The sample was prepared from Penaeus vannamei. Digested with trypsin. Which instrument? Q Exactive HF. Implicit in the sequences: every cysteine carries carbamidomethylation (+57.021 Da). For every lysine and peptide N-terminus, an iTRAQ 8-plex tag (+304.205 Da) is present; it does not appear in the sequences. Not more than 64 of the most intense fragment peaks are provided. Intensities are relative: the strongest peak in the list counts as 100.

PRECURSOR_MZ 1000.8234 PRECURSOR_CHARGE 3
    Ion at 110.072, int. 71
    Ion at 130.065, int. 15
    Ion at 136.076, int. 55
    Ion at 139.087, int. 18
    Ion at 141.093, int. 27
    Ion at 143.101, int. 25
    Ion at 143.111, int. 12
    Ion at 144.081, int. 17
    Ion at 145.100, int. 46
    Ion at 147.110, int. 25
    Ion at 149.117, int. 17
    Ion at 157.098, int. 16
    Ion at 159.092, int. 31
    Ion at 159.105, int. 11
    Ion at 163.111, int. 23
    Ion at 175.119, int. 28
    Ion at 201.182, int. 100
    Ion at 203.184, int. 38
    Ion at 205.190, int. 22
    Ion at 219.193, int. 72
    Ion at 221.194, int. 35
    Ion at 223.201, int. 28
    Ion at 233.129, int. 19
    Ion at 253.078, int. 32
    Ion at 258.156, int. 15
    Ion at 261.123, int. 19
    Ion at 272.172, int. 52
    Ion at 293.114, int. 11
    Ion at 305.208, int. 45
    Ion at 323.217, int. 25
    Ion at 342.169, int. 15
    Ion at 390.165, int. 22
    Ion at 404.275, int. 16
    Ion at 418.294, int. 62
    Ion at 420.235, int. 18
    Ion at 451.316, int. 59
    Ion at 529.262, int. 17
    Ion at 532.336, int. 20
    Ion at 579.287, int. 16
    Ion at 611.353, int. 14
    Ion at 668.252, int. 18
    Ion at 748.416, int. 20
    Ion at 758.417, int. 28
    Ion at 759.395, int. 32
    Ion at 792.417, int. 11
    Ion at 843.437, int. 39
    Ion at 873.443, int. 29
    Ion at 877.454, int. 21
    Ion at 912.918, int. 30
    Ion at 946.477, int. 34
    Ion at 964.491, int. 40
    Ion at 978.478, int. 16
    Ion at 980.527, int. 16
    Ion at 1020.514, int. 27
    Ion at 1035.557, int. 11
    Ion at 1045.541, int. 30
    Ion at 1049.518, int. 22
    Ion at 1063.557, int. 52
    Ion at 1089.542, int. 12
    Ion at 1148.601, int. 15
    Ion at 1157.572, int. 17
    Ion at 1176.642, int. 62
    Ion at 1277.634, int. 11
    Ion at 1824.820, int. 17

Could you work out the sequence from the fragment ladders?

The precursor ion at m/z 1000.8234 carries charge 3+, so its neutral mass is 2999.448 Da.

y ions read from the C-terminal end; the starting point is water plus a proton (19.018):
y1 451.316: +432.298 = K(+304.21)
y2 611.353: +160.037 = C(+57.02)
y3 758.417: +147.064 = F
y4 873.443: +115.026 = D
y5 1020.514: +147.071 = F
y6 1157.572: +137.058 = H
y ion 1824.820: +667.248 = an unread stretch
Interval from the last y ion to the full peptide (MH+): 1175.64 = an unread stretch

b ions in order from the N-terminus, measured from a proton (1.007):
b1 418.294: +417.287 = L/I with the terminal +304.21
b2 532.336: +114.042 = N
b4 748.416: +216.080 = a gap that could be D + T, or E + S
b5 877.454: +129.038 = E
b6 964.491: +87.037 = S
b7 1063.557: +99.066 = V
b8 1176.642: +113.085 = L/I

Combined: LN[gap 216.080]ESVL[gap 667.248]HFDFCK. These steps give only the mass of each gap. Read L as L or I.

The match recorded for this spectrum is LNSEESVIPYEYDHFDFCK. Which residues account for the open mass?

SE accounts for the 216.080 gap (calc. 216.075).
PYEYD accounts for the 667.248 gap (calc. 667.249).
Its calculated mass is 2999.447 Da, and the precursor gives 2999.448.

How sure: 0.99
Identified fragments: imm H = 110.072; imm Y = 136.076; internal-PYE = 390.165; b1 = 418.294; y1 = 451.316; b2 = 532.336; y6^2 = 579.287; y2 = 611.353; internal-PYEYD = 668.252; b4 = 748.416; y3 = 758.417; y4 = 873.443; b5 = 877.454; y11^2 = 912.918; b6-18 = 946.477; b6 = 964.491; y5 = 1020.514; a7 = 1035.557; b7-18 = 1045.541; b7 = 1063.557; y6 = 1157.572; b8 = 1176.642; y11 = 1824.820